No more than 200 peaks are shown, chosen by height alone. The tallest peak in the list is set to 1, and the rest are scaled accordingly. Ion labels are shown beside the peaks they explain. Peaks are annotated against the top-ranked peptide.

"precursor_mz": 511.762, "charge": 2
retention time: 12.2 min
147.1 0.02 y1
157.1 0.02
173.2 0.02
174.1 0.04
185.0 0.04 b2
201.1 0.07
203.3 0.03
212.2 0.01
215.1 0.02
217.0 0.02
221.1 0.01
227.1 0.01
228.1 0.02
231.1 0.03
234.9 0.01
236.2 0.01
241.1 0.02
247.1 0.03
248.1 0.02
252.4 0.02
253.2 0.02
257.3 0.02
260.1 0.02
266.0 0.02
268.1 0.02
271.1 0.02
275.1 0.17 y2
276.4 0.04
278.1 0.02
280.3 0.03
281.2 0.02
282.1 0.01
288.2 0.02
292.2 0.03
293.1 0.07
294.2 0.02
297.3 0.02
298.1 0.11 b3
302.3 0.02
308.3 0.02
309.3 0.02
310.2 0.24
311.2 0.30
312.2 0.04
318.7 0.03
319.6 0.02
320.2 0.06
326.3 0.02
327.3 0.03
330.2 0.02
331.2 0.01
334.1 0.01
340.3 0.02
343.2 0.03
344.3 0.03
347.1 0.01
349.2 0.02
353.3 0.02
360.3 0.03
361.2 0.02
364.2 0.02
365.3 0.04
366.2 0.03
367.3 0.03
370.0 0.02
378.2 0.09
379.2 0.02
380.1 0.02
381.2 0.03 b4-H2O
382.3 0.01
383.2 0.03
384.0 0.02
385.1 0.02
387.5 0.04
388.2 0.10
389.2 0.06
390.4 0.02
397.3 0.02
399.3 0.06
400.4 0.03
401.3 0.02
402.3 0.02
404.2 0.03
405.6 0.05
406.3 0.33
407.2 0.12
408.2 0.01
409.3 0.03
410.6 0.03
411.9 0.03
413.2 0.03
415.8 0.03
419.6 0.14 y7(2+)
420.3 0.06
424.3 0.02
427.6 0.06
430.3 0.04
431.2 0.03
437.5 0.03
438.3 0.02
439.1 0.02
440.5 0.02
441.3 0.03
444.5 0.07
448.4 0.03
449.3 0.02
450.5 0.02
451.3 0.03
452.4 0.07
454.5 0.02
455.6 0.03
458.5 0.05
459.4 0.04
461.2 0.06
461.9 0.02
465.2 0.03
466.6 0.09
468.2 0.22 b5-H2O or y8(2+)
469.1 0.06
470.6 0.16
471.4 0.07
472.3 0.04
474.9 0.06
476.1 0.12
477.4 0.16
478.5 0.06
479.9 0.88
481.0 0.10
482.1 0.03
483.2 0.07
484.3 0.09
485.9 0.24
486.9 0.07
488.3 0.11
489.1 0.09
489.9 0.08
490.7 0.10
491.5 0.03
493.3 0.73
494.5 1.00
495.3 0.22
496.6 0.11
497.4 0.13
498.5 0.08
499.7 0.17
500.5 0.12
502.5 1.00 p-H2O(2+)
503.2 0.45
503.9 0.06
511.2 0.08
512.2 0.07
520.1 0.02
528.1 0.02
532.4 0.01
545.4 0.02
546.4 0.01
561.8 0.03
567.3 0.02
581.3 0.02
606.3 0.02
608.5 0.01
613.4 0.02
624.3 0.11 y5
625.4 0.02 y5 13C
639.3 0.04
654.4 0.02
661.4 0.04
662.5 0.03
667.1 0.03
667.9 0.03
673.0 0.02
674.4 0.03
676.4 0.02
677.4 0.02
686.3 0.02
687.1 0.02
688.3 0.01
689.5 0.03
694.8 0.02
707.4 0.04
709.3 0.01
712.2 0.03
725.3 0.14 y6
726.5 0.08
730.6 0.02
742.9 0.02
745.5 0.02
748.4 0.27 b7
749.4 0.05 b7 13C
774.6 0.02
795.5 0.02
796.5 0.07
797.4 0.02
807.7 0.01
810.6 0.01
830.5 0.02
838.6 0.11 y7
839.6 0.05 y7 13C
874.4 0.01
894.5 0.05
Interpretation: SPLTSM(+15.99)DKK (98%)
PTMs: oxidation on M6
Intensity explained: 18%
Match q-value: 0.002
Measured neutral mass: 1021.509 Da
Order taken from the database: S1-P2, S5-D7

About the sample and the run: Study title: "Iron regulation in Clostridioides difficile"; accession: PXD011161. The biological material was derived from Clostridioides difficile 050-P50-2011. Experimental condition: material: cells (cytoplasmic proteome); genotype: wild type; treatment: high iron; dose: 15 µM iron; time: exponential growth phase; medium: Clostridium difficile minimal medium (CDMM). The protease here was trypsin. Which instrument and fragmentation? LTQ Orbitrap Elite and CID. The fragment scans are low resolution (about ±0.5 m/z).